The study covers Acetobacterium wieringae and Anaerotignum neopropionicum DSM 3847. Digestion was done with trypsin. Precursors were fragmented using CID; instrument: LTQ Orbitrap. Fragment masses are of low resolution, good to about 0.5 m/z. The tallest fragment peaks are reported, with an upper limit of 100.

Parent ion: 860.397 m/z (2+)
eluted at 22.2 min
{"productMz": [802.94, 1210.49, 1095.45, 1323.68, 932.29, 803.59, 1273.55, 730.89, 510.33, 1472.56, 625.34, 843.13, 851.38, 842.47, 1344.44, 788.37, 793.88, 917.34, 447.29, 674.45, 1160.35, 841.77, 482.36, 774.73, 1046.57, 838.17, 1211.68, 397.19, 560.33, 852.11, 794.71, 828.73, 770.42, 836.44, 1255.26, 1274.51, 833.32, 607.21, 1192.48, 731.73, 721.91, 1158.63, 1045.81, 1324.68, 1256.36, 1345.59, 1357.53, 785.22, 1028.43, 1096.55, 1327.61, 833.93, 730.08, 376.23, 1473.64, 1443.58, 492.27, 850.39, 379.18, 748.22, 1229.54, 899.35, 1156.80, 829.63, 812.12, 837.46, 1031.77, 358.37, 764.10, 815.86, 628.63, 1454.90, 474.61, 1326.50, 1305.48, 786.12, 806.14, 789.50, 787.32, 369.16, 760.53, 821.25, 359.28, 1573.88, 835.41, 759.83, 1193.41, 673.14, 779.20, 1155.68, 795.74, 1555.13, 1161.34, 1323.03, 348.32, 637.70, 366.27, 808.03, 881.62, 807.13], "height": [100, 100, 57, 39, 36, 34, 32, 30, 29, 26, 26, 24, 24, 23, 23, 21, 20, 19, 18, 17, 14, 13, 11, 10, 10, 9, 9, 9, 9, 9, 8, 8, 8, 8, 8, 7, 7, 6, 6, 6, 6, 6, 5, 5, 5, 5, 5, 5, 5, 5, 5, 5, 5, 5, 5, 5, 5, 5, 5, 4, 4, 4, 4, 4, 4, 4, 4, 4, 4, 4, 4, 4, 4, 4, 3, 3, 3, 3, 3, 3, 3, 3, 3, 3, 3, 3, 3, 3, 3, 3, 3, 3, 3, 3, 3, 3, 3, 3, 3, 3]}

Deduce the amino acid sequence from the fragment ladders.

Precursor record: m/z 860.397 | charge 2+ | neutral mass 1718.779 Da.

Stepping through the y ions from the C-terminus, beginning from water plus a proton (19.018):
y? 376.23: +357.21 = an open gap
y? 447.29: +71.06 = A
y? 560.33: +113.04 = L/I
y? 674.45: +114.12 = N
y? 803.59: +129.14 = E
y? 932.29: +128.70 = E
y? 1095.45: +163.16 = Y
y? 1210.49: +115.04 = D
y? 1323.68: +113.19 = L/I
Delta (MH+ - last y): 396.11 = an open gap

Take a proton (1.007) as the start and read the b series from the N-terminus:
b? 397.19: +396.18 = an open gap
b? 510.33: +113.14 = L/I
b? 625.34: +115.01 = D
b? 788.37: +163.03 = Y
b? 917.34: +128.97 = E
b? 1046.57: +129.23 = E
b? 1160.35: +113.78 = N
b? 1273.55: +113.20 = L/I
b? 1344.44: +70.89 = A
b? 1472.56: +128.12 = K/Q
b? 1573.88: +101.32 = T
Subtract the last b ion from the whole peptide (MH+, less water): 127.90 = K/Q

Combined: (396.18 Da)LDYEENLA(K/Q)T(K/Q). These steps give only the mass of each gap. L = Leu or Ile.

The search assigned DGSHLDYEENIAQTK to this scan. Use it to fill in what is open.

396.18: DGSH, 396.139 by calculation
Its calculated mass is 1718.775 Da, and the precursor gives 1718.779.

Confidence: secure, 99%
Fragment matches:
- 369.16: a4
- 376.23: y3
- 379.18: b4-H2O
- 397.19: b4
- 447.29: y4
- 482.36: a5
- 492.27: b5-H2O
- 510.33: b5
- 560.33: y5
- 607.21: b6-H2O
- 625.34: b6
- 674.45: y6
- 730.89: y12 2+
- 770.42: b7-H2O
- 774.73: y13 2+
- 788.37: b7
- 789.50: b7 isotope
- 793.88: y14-H2O 2+
- 802.94: y14 2+
- 803.59: y7
- 851.38: precursor-H2O 2+
- 899.35: b8-H2O
- 917.34: b8
- 932.29: y8
- 1028.43: b9-H2O
- 1046.57: b9
- 1095.45: y9
- 1096.55: y9 isotope
- 1160.35: b10
- 1161.34: b10 isotope
- 1192.48: y10-H2O
- 1193.41: y10-H2O isotope
- 1210.49: y10
- 1211.68: y10 isotope
- 1273.55: b11
- 1274.51: b11 isotope
- 1323.68: y11
- 1324.68: y11 isotope
- 1326.50: b12-H2O
- 1327.61: b12-NH3
- 1344.44: b12
- 1345.59: b12 isotope
- 1472.56: b13
- 1473.64: b13 isotope
- 1573.88: b14